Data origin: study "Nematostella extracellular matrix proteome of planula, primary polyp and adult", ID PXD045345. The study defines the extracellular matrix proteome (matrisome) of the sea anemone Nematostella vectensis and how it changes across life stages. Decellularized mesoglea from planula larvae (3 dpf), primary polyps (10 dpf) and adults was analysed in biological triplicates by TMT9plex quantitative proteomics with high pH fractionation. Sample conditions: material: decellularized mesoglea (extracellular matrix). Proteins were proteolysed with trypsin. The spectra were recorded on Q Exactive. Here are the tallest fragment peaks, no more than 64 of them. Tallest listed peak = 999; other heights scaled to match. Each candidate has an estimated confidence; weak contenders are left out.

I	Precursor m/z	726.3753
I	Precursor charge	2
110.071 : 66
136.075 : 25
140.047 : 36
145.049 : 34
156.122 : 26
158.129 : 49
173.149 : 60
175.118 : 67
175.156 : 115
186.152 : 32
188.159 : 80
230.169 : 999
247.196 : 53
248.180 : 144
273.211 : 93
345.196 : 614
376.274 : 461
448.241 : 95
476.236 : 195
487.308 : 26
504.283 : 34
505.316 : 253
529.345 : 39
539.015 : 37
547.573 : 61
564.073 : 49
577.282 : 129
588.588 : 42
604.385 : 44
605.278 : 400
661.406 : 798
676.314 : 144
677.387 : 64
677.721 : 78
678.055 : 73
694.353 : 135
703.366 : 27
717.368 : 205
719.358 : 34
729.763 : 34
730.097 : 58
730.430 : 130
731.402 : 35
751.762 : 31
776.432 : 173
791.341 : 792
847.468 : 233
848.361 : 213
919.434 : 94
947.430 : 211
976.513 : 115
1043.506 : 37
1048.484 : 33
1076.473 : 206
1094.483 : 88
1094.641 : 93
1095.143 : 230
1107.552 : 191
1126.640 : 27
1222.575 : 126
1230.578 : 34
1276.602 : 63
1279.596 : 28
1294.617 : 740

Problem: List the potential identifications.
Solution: [TMT6plex]-DMEADGVEK[TMT6plex] (99%)

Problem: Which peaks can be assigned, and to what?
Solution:
230.17 tag ion
345.20 b1
376.27 y1
448.24 a2
476.24 b2
487.31 y2-18
505.32 y2
577.28 a3
604.39 y3
605.28 b3
661.41 y4
676.31 b4
717.37 precursor-18(2+)
776.43 y5
791.34 b5
847.47 y6
848.36 b6
919.43 a7
947.43 b7
976.51 y7
1048.48 a8
1076.47 b8
1107.55 y8

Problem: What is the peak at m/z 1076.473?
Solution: That peak, m/z 1076.473, is b8: the first 8 residues (DMEADGVE), charge 1+.

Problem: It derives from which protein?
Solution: Uncharacterized protein (NEMVEDRAFT_v1g238806, A7RJU4), residues 189 to 197.

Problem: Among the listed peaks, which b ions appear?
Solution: b1, b2, b3, b4, b5, b6, b7 and b8.

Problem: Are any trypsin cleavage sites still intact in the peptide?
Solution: None were missed.